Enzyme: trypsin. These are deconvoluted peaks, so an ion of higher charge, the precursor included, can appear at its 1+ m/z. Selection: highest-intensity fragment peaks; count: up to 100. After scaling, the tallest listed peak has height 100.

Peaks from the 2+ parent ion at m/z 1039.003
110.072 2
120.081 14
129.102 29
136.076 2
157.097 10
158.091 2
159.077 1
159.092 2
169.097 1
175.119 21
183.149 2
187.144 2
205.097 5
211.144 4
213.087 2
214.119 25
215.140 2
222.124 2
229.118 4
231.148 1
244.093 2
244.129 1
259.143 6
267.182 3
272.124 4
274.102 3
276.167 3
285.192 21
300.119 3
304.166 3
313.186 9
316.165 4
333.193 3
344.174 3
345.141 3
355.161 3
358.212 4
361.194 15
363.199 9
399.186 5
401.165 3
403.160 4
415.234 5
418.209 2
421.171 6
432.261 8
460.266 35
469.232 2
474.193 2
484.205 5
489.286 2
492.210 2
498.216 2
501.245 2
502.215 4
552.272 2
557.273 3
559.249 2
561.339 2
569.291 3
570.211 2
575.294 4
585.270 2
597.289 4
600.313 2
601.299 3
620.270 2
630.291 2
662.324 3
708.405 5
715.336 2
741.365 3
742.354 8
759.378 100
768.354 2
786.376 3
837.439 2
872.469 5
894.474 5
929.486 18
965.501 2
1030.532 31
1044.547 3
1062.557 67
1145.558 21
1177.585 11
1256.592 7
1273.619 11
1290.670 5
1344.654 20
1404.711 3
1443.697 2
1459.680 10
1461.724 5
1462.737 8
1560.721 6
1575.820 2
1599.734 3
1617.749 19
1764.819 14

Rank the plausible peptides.
GVGVFGTDAQDTGIPSDVWR (confidence 0.99)

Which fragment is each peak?
- y(6), 759.378
- y(3), 460.266
- y(9), 1030.532
- a(2), 129.102
- b(3), 214.119
- a(4), 285.192
- y(1), 175.119
- y(10), 1145.558
- y(12), 1344.654
- b(17), 1617.749
- y(8), 929.486
- immonium F, 120.081
- y(16), 1764.819
- y(11), 1273.619
- y(13), 1459.680
- b(2), 157.097
- b(4), 313.186
- y(6)-NH3, 742.354
- y(11)-NH3, 1256.592
- y(14), 1560.721
- int(FGTD), 421.171
- int(FG), 205.097
- int(PSDV), 399.186
- y(7), 872.469
- y(4), 575.294
- int(IP), 211.144
- int(GVF), 304.166
- y(5), 662.324
- int(GTD), 274.102
- y(2)-NH3, 344.174
- int(PSD), 300.119
- int(QDT), 345.141
- b(17)-H2O, 1599.734
- b(9)-H2O, 786.376
- y(6)-H2O, 741.365
- int(PSDVW), 585.270
- b(7)-H2O, 600.313
- int(IP-CO), 183.149
- y(1)-NH3, 158.091
- b(8)-H2O, 715.336
- int(QD), 244.093
- immonium W, 159.092
- int(GT), 159.077

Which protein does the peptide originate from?
Methionine--tRNA ligase, cytoplasmic (LOC118279867, A0A9R0E3E4, Spodoptera frugiperda), residues 594 to 613.

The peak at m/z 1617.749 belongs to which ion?
mz=1617.749; ion=b(17); description=the first 17 residues (GVGVFGTDAQDTGIPSD), charge 1+

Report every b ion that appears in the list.
b2, b3, b4 and b17.